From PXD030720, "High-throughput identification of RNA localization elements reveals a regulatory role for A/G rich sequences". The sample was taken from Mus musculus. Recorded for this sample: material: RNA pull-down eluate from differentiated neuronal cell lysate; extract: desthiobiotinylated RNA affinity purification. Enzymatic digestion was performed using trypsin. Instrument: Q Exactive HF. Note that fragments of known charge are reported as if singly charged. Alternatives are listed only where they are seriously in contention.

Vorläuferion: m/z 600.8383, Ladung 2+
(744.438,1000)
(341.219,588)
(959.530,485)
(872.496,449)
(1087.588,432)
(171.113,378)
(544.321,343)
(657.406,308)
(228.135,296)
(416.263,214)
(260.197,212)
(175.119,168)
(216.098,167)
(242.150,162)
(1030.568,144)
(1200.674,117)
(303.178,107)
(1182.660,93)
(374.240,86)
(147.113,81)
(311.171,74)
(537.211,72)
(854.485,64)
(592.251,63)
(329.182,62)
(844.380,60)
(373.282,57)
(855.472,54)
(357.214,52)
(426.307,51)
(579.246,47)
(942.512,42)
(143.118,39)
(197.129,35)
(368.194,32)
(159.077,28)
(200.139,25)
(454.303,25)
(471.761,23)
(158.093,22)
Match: LGASQSLQLQR - 99%
Modifications: none
Calculated mass: 1199.6622 Da
Share of listed intensity explained: 71%
Cleavages seen: 10 of 10
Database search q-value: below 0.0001
Source protein: Protein TANC1 (Tanc1, Q0VGY8)
Protein positions: 1598-1608
Protein's organism: Mus musculus
Precursor neutral mass: 1199.662 Da
Peak annotations: 143.118 is a(2), 158.093 is y(1)-NH3, 159.077 is int(AS), 171.113 is b(2), 175.119 is y(1), 216.098 is int(SQ), 242.150 is b(3), 303.178 is y(2), 311.171 is b(4)-H2O, 329.182 is b(4), 416.263 is y(3), 544.321 is y(4), 657.406 is y(5), 744.438 is y(6), 854.485 is y(7)-H2O, 855.472 is y(7)-NH3, 872.496 is y(7), 959.530 is y(8), 1030.568 is y(9), 1087.588 is y(10), 1200.674 is prec